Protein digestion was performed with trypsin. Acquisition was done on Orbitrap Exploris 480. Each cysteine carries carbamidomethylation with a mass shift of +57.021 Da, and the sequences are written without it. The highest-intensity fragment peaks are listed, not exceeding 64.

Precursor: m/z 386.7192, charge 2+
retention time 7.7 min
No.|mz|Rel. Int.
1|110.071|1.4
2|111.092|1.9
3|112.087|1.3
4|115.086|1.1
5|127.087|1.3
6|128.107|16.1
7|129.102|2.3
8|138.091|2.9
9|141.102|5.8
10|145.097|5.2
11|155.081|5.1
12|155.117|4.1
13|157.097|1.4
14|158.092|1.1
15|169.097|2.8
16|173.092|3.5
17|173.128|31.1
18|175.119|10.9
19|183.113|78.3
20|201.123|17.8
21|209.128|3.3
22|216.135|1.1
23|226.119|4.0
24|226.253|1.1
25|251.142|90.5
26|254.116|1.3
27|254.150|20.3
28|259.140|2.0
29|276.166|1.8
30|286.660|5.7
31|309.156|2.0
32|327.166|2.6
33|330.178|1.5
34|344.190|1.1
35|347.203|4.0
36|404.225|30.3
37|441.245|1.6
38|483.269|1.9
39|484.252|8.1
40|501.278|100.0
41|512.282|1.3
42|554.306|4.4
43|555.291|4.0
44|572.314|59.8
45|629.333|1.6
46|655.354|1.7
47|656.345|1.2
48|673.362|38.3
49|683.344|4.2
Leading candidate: VTAPGATR
Confidence: firm, 99%
PTMs: none | Calculated mass: 771.4239 Da | Error: -0.1 ppm | Matched intensity: 91% | Cleavages seen: 7 of 7
Identified fragments: Imm-R-NH3 112.087; int PG-CO 127.087; int AP-CO 141.102; int TA-CO 145.097; int PG 155.081; y1-NH3 158.092; int AP 169.097; int TA 173.092; a2 173.128; y1 175.119; b2-H2O 183.113; b2 201.123; int APG 226.119; y5++ 251.142; b3-H2O 254.150; y2-NH3 259.140; y2 276.166; y6++ 286.660; int TAPG 327.166; y3-NH3 330.178; y3 347.203; y4 404.225; y5-H2O 483.269; y5-NH3 484.252; y5 501.278; y6-H2O 554.306; y6-NH3 555.291; y6 572.314; y7-H2O 655.354; y7 673.362